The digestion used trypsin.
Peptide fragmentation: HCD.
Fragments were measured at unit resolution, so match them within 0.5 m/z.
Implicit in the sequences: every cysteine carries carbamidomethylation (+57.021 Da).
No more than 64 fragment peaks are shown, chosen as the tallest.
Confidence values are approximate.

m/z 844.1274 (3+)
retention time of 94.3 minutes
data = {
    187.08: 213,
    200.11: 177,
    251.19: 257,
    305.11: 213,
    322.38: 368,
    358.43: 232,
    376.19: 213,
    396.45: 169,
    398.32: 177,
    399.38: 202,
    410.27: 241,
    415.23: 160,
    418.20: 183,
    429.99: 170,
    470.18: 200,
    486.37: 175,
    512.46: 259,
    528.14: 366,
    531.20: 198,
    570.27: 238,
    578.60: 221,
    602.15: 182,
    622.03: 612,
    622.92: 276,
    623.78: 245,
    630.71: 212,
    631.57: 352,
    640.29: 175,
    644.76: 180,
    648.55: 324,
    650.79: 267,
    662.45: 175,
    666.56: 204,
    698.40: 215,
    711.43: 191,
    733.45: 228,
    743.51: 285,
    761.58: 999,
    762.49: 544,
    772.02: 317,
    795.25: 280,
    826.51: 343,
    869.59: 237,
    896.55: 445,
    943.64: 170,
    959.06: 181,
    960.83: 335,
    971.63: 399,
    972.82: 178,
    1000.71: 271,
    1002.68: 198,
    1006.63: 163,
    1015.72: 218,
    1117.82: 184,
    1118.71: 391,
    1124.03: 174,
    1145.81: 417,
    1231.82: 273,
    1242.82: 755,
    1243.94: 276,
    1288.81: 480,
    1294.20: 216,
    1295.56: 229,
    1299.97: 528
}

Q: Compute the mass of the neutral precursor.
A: 2529.360 Da, which is the difference m/z − 1.00728 multiplied by 3.

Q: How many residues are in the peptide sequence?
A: 24 residues.

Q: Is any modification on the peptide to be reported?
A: Yes. Modification entry: oxidation on M10.

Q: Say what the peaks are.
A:
ion	m/z
y9	960.83
y11	1145.81
y12	1242.82
y12^2+	622.03
y13	1299.97
y13^2+	650.79
b2	251.19
b3	322.38
b6	648.55
b7	761.58
b8^2+	429.99
b9	971.63
b9^2+	486.37
b10	1118.71
b11	1231.82
b12	1288.81
b19^2+	1000.71
b7-H2O	743.51
a9 or y9-NH3	943.64
b7 isotope	762.49
b9 isotope	972.82
y12 isotope	1243.94

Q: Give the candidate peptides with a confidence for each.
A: LHAPNDLPLM[Oxidation]LGPGQTQSLLTAVK [firm, 99%]

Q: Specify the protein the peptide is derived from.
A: Uncharacterized protein (DR_1212, Q9RV18), residues 64 to 87.

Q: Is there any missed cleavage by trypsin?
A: No.

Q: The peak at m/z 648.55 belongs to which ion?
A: The identity of the m/z 648.55 peak is b6: the first 6 residues (LHAPND), charge 1+.